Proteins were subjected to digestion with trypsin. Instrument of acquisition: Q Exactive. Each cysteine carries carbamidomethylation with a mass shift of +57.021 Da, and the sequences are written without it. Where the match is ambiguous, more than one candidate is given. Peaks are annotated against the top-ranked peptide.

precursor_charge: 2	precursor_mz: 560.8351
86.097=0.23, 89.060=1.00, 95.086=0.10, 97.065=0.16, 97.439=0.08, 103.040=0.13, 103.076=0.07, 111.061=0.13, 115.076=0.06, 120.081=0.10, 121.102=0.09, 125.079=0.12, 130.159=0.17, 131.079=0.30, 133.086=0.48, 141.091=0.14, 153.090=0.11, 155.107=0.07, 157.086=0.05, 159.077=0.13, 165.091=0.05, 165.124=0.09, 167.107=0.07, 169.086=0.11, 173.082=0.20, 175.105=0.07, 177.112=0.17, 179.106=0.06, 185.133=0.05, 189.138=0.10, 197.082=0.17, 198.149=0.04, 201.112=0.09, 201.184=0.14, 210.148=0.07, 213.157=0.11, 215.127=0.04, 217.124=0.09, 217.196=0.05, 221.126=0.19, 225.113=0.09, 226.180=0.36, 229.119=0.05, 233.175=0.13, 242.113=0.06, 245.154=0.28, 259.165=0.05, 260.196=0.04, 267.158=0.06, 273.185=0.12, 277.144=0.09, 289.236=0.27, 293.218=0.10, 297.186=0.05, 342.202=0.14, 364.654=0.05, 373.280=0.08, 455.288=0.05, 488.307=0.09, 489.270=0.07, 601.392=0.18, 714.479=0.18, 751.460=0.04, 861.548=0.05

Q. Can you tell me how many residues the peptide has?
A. Length: 10 residues.

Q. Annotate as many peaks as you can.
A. 86.097 imm. L/I; 120.081 imm. F; 131.079 a2; 159.077 b2; 242.113 b3-H2O; 260.196 y2; 373.280 y3; 488.307 y4; 601.392 y5; 714.479 y6; 861.548 y7

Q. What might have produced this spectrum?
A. SATFLLDLLK
Match probability: 99%